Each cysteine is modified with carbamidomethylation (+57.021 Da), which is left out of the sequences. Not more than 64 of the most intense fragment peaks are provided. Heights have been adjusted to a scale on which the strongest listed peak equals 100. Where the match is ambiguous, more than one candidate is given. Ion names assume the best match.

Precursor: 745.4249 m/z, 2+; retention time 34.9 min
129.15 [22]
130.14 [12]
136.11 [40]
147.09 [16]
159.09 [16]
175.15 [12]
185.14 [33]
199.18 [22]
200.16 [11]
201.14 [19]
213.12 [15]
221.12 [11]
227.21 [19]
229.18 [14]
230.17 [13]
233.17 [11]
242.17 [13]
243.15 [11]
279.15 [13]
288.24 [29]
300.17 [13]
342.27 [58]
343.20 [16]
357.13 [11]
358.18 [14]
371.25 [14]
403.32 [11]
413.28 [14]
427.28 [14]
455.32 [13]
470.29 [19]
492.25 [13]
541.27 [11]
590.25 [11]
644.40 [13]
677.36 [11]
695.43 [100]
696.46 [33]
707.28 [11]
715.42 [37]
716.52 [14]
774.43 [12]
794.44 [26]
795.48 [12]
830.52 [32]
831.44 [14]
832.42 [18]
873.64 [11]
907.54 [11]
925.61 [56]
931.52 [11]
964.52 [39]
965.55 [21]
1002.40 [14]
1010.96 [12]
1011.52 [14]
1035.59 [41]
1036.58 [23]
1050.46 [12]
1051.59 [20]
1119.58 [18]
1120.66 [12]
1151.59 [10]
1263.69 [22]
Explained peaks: 147.09 (y1), 470.29 (y4), 541.27 (y5), 695.43 (y7), 794.44 (y8), 907.54 (y9), 964.52 (y10), 1035.59 (y11), 1263.69 (y13), 227.21 (b2), 342.27 (b3), 455.32 (b4), 129.15 (y1-H2O), 677.36 (y7-H2O), 931.52 (b10-H2O), 199.18 (a2), 427.28 (a4), 965.55 (y10 isotope), 1036.58 (y11 isotope)
Top hit: LIDIAGLVPGAHEGK (prob. 99%)
Modified residues: none
Molecular formula: C67H112N18O20
Monoisotopic mass: 1488.8300 Da
Precursor mass error: +3.5 ppm
Matched intensity: 39%
Organism: Nitrosopumilus maritimus
Measured neutral mass: 1488.835 Da

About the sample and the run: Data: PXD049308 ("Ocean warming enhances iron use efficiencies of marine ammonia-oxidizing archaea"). The material is from Nitrosopumilus maritimus SCM1. Conditions of this sample: strain: SCM1; material: whole cells; medium: trace metal clean medium with 1 mM ammonia. Proteolysis was carried out with trypsin. Spectrometer: Orbitrap Fusion. Low-resolution MS/MS; allow 0.5 m/z on fragment masses.